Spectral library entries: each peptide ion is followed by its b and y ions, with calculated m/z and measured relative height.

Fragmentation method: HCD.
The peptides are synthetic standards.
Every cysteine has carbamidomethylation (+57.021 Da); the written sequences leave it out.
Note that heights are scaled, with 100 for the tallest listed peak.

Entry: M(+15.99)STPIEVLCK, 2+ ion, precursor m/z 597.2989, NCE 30
147.113	19 <y1+>
235.075	50 <b2+>
307.143	14 <y2+>
336.122	12 <b3+>
420.228	13 <y3+>
429.741	22 <y7++>
480.265	10 <y8++>
519.296	9 <y4+>
648.339	14 <y5+>
761.423	7 <y6+>
858.475	100 <y7+>
959.523	18 <y8+>
1046.555	7 <y9+>

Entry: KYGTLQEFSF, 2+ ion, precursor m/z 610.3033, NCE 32
166.086	100 <y1+>
253.118	89 <y2+>
292.166	4 <b2+>
346.192	5 <b6++>
349.187	3 <b3+>
400.187	2 <y3+>
410.714	4 <b7++>
450.235	5 <b4+>
527.764	2 <b9++>
563.319	14 <b5+>
657.288	1 <y5+>
691.377	16 <b6+>
820.420	35 <b7+>
967.488	16 <b8+>
1054.520	9 <b9+>

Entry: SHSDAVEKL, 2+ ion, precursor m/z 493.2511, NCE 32
132.102	7 <y1+>
225.098	100 <b2+>
260.197	35 <y2+>
312.130	11 <b3+>
389.239	15 <y3+>
427.157	14 <b4+>
427.704	5 <b8++>
449.735	16 <y8++>
488.308	2 <y4+>
498.194	43 <b5+>
559.345	6 <y5+>
597.263	45 <b6+>
674.372	6 <y6+>
726.305	34 <b7+>
761.404	36 <y7+>
854.400	2 <b8+>

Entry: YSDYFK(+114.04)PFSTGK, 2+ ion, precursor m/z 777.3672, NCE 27
147.113	3 <y1+>
204.134	7 <y2+>
251.103	12 <b2+>
305.182	8 <y3+>
366.130	29 <b3+>
392.214	10 <y4+>
439.740	2 <y7++>
513.274	9 <y8++>
529.193	8 <b4+>
539.282	4 <y5+>
594.806	15 <y9++>
636.335	100 <y6+>
652.320	14 <y10++>
676.261	6 <b5+>
695.836	14 <y11++>
878.473	42 <y7+>
918.399	31 <b6+>
1025.542	39 <y8+>
1162.520	3 <b8+>
1188.605	12 <y9+>
1249.552	2 <b9+>
1303.632	12 <y10+>
1350.600	2 <b10+>
1390.664	6 <y11+>